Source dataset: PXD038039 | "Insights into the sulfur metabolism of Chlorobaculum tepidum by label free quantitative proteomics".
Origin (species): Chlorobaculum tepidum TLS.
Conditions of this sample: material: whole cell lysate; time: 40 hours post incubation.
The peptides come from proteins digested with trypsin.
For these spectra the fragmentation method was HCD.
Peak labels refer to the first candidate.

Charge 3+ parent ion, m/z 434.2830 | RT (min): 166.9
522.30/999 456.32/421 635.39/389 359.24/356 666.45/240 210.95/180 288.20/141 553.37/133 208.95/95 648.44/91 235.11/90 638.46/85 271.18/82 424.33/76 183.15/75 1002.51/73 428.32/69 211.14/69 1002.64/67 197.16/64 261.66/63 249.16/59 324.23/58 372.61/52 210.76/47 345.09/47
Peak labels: 183.15 internal LP-CO, 211.14 internal LP, 235.11 internal YA, 261.66 y4²⁺, 271.18 y2-NH3, 288.20 y2, 324.23 internal LPL, 359.24 y3, 428.32 a4, 456.32 b4, 522.30 y4, 553.37 b5, 635.39 y5, 638.46 a6, 648.44 b6-H2O, 666.45 b6
Hits:
1. KITLPLIYALR: 99%
Observed mass: 1299.827 Da